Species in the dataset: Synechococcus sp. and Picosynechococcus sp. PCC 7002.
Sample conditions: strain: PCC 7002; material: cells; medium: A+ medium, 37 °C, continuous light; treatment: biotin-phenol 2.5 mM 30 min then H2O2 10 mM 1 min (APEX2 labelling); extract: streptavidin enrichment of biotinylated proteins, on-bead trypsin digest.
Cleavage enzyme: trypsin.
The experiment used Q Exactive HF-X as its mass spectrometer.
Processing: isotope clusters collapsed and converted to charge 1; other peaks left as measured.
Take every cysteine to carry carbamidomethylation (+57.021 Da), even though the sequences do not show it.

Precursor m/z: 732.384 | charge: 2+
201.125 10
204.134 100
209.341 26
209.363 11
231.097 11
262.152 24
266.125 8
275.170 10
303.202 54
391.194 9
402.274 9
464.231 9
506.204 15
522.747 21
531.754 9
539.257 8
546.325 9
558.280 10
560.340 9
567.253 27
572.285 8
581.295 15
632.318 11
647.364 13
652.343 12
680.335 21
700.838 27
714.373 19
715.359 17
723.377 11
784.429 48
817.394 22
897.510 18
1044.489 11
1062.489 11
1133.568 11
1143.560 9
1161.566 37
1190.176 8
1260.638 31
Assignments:
201.125  b2+
204.134  y2+
303.202  y3+
402.274  y4+
522.747  b11-H2O++
531.754  b11++
539.257  a6+
560.340  y6+
567.253  b6+
572.285  b12-H2O++
581.295  b12++
632.318  y13++
647.364  y7+
652.343  a7+
680.335  b7+
723.377  precursor-H2O++
784.429  y8+
817.394  b8+
897.510  y9+
1044.489  b11-H2O+
1062.489  b11+
1133.568  a12+
1143.560  b12-H2O+
1161.566  b12+
1260.638  b13+
Sequences that fit:
- LSGGDHLHSGTVVGK: 0.99
Modifications: none; Monoisotopic mass: 1462.7528 Da; Intensity explained: 72%; Bonds covered: 8 of 14; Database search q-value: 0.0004; Neutral mass: 1462.753 Da; Residues whose order the peaks leave open: L1-S2, G3-H6, G10-T11, G14-K15